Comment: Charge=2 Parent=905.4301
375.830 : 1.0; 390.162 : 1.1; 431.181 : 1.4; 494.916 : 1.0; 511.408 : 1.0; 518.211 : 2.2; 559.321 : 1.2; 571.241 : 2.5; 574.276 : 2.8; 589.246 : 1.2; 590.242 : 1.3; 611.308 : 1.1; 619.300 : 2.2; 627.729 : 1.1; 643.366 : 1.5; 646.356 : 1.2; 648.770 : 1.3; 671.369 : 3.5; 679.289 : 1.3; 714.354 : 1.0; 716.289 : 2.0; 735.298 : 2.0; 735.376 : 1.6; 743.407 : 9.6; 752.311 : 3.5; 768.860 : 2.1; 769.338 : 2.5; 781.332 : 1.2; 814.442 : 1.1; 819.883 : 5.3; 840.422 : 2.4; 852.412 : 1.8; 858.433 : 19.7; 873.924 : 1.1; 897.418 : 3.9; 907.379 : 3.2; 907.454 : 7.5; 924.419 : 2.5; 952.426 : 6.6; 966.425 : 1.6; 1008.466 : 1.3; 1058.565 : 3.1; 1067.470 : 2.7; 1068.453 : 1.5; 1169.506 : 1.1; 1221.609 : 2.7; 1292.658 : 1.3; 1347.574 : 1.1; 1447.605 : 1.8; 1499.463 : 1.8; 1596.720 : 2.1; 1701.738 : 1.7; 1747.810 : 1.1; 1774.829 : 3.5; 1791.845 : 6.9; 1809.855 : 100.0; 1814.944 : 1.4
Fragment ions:
559.321  y5
646.356  y6
743.407  y7
858.433  y8
1058.565  y9
1221.609  y10
611.308  y10²⁺
1292.658  y11
768.860  y13²⁺
518.211  b5
589.246  b6
752.311  b7
952.426  b8
1067.470  b9
840.422  y8-H2O
571.241  b6-H2O
1347.574  b12-H2O
1809.855  prec
Sequences that fit:
1. TATDEAYK(lac)DPSNLQGK - 0.90
Modified residues: lactylation on K8
Mass error: +1.6 ppm
Share of listed intensity explained: 66%
Protein's organism: Mus musculus

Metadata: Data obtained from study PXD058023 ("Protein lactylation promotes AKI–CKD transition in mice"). Source organism: Mus musculus. Sample details: material: kidney. Digested with trypsin. Instrument: timsTOF Pro. The software merged each recognised isotope cluster into one peak at charge 1.